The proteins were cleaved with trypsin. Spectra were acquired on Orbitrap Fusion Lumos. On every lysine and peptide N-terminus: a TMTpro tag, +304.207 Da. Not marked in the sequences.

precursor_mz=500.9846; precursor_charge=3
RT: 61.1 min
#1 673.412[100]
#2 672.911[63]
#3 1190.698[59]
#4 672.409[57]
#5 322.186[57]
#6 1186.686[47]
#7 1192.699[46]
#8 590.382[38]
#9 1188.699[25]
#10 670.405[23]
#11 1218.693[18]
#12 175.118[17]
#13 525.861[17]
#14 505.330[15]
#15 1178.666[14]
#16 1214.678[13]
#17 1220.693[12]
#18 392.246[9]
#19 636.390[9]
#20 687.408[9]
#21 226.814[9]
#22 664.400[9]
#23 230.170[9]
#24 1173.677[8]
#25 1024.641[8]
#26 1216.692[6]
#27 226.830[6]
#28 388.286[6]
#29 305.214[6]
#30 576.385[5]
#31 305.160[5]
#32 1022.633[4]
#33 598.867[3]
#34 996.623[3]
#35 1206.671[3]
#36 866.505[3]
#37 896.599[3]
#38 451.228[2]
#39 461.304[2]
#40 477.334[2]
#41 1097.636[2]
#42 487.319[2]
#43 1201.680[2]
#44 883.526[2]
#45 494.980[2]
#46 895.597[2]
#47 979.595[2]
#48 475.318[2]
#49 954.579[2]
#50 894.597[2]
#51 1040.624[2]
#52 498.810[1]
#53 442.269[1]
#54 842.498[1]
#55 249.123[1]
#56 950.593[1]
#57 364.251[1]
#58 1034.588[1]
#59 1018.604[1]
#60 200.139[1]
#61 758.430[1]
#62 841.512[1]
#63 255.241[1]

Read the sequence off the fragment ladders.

From precursor m/z 500.9846 and charge 3+, the neutral mass comes to 1499.932 Da.

y ions in order from the C-terminus, measured from water plus a proton (19.018):
y1 175.118: +156.100 = R
y2 322.186: +147.068 = F
y3 451.228: +129.042 = E
y4 883.526: +432.298 = K(+304.21)
y5 996.623: +113.097 = L/I
Mass difference, last y ion to MH+: 504.32 = a gap (could be L/I + S, or T + V, after taking off the terminal +304.21, in either order)

b ladder, starting at 1.007 for a proton, read from the N-terminus:
b1 392.246: +391.239 = S with the terminal +304.21
b2 505.330: +113.084 = L/I

Record: peptide SIIKEFR, matched; mass 1499.932 Da, calculated. The mass differences alone cannot distinguish L from I.

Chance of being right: 0.99
Peak identities: 175.12 y1, 322.19 y2, 451.23 y3, 883.53 y4, 442.27 y4^2+, 996.62 y5, 498.81 y5^2+, 392.25 b1, 505.33 b2, 525.86 b4^2+, 590.38 b5^2+, 305.16 y2-NH3, 866.51 y4-NH3, 979.60 y5-NH3, 487.32 b2-H2O, 364.25 a1, 477.33 a2, 494.98 prec-H2O^3+, 305.21 tag ion